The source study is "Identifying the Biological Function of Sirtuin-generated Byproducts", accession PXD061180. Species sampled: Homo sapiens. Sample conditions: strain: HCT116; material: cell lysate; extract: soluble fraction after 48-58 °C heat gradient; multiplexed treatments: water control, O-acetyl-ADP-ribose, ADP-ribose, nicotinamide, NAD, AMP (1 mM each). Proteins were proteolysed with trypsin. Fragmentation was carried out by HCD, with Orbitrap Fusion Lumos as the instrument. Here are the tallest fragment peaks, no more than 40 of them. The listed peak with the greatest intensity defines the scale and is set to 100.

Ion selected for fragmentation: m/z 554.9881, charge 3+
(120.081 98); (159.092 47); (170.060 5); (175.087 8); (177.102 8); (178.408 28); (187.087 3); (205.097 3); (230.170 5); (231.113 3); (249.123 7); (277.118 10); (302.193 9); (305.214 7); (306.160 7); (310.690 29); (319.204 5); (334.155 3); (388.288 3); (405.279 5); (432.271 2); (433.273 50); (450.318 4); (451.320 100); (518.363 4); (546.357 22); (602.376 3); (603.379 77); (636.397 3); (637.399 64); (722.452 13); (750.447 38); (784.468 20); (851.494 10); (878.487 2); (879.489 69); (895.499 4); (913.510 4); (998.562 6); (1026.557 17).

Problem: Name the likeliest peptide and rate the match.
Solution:
  [+304.2071]-QIGFEFWK[+304.2071] 0.99

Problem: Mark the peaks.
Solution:
120.08 immonium F
159.09 immonium W
177.10 GF-CO internal
205.10 GF internal
249.12 FE-CO internal
277.12 FE internal
305.21 whole tag
306.16 FW-CO internal
310.69 y(2)-NH3++
319.20 y(2)++
334.16 FW internal
405.28 a(1)+
433.27 b(1)+
451.32 y(1)+
518.36 a(2)+
546.36 b(2)+
603.38 b(3)+
637.40 y(2)+
722.45 a(4)+
750.45 b(4)+
784.47 y(3)+
851.49 a(5)+
879.49 b(5)+
895.50 y(4)-H2O+
913.51 y(4)+
998.56 a(6)+
1026.56 b(6)+

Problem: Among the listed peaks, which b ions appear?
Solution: b1, b2, b3, b4, b5 and b6.